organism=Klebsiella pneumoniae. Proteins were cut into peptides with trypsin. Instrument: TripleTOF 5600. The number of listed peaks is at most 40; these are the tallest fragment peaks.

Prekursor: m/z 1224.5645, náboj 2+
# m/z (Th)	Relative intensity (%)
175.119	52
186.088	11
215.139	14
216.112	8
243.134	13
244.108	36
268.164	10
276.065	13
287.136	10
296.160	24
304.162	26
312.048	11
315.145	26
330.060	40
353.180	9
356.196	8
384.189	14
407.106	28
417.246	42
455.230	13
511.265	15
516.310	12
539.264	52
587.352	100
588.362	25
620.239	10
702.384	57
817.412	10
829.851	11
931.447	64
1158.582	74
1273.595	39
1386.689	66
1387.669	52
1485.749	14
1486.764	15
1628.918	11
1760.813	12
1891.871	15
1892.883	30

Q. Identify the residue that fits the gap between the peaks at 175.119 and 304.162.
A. Taking the difference yields 129.043, in agreement with glutamate (E), residue mass 129.043.

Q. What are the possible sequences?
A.
#1 ELAGWMC(cam)DVLDNINDDAVIER: 0.99

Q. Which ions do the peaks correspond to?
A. {"175.119": "y1", "215.139": "a2", "216.112": "internal GW-CO", "243.134": "b2", "244.108": "internal GW", "276.065": "internal C(cam)D", "287.136": "y2-NH3", "296.160": "b3-H2O", "304.162": "y2", "315.145": "internal AGW", "353.180": "b4-H2O", "407.106": "internal MC(cam)D", "417.246": "y3", "516.310": "y4", "539.264": "b5-H2O", "587.352": "y5", "702.384": "y6", "817.412": "y7", "931.447": "y8", "1158.582": "y10", "1273.595": "y11", "1386.689": "y12", "1485.749": "y13", "1486.764": "y13 isotope", "1760.813": "y15", "1891.871": "y16", "1892.883": "y16 isotope"}

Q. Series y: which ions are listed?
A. y1, y2, y3, y4, y5, y6, y7, y8, y10, y11, y12, y13, y15 and y16.

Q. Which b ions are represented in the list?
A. b2.